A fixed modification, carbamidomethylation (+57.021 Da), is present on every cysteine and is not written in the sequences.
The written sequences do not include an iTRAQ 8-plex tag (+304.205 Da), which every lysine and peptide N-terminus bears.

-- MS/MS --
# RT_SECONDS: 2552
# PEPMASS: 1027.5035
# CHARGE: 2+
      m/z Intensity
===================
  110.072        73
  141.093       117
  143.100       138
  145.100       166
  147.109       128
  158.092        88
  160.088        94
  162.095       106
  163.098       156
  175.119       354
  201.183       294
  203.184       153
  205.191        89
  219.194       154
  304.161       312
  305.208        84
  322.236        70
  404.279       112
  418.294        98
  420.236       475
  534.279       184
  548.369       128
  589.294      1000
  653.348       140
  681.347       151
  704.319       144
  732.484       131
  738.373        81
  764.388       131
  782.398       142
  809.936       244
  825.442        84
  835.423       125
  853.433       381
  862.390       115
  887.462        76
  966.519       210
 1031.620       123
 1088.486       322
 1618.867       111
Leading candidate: DNFTAIPEGTN(deam)GVEER - 0.99
Molecular formula: C80[13C]7H136N23[15N]O33
Theoretical neutral mass: 2052.9907 Da
Source protein: Dihydropyrimidinase-related protein 3 (DPYSL3, Q14195)
Species: Homo sapiens
Order not shown by the fragments: P7-E8, G9-T10, G12-E14
Identified fragments:
589.294  y5
420.236  b1
853.433  b5
175.119  y1
1088.486  y10
304.161  y2
966.519  b6
534.279  b2
681.347  b3
704.319  y6
782.398  b4
653.348  a3
764.388  b4-H2O
835.423  b5-H2O
862.390  y8
158.092  y1-NH3
825.442  a5

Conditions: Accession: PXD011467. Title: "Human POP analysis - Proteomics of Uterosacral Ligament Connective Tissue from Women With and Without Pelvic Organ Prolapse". Source organism: Homo sapiens. Sample conditions: material: uterosacral ligament connective tissue. The peptides come from proteins digested with trypsin. Instrument = Q Exactive.